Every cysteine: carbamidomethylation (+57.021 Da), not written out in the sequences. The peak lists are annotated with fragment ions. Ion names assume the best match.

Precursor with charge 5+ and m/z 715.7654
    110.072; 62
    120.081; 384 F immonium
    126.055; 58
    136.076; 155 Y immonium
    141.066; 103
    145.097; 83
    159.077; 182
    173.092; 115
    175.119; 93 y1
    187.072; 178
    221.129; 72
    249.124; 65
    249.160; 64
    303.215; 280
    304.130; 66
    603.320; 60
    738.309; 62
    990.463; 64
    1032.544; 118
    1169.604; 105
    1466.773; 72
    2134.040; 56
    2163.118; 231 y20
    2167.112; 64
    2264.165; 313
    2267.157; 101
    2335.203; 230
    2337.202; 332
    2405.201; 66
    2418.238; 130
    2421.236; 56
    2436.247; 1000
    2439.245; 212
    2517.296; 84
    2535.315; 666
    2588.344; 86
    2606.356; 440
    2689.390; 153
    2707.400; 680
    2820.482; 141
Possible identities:
#1 YSSDVQEMILSSATADRIPIAVSGVRGM[Oxidation]GFLMR isolated at M+1 | 0.10
#2 YSSDVQEMILSSATADRIPIAVSGVRGMGFLM[Oxidation]R isolated at M+1 | 0.10
#3 YSSDVQEM[Oxidation]ILSSATADRIPIAVSGVRGMGFLMR isolated at M+1 | 0.10
Same sequence; the site is what is uncertain.
Observed mass: 3573.791 Da (M+1 peak)

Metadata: Taxon: Homo sapiens. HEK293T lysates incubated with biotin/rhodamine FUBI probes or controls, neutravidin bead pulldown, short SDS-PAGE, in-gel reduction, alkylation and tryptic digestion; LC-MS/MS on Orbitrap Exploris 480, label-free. Recorded for this sample: strain: HEK293T; material: cell lysate pulldown; extract: neutravidin affinity pulldown. Digest: trypsin. Source instrument: Orbitrap Exploris 480. Multiply charged fragments may be listed at their singly charged m/z, since the data were charge-deconvoluted.